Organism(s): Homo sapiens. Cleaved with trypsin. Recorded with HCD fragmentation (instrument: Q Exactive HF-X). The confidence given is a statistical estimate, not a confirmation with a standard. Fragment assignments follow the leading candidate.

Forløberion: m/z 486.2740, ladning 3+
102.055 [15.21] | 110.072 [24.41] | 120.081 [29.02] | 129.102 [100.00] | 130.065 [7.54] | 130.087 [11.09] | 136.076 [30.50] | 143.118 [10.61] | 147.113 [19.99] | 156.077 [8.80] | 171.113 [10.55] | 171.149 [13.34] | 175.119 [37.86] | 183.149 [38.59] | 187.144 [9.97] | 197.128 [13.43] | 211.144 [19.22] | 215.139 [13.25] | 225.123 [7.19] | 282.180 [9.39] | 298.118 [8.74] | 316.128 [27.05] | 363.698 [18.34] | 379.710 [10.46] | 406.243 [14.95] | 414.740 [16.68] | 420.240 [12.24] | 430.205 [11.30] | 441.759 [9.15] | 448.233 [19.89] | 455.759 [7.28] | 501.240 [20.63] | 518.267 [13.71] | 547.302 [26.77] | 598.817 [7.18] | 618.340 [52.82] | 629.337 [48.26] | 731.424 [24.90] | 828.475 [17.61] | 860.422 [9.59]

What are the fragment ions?
y1 175.119
y4 448.233
y5 547.302
y6 618.340
y7 731.424
y8 828.475
y8^2 414.740
b4 430.205
b5 501.240
b6 629.337
b7^2 363.698
b8^2 420.240
b9^2 455.759
internal PLA 282.180
Imm-E 102.055

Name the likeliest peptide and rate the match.
GRSEAKPLAVCLGR [0.99]

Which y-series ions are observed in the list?
y1, y4, y5, y6, y7 and y8.

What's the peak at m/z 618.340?
That peak, m/z 618.340, is y6: the last 6 residues (AVCLGR), charge 1+.

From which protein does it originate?
Threonylcarbamoyl-AMP synthase (YRDC, Q86U90), residues 111 to 124.

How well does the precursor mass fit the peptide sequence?
Error +1.5 ppm vs. calculated m/z 486.2733.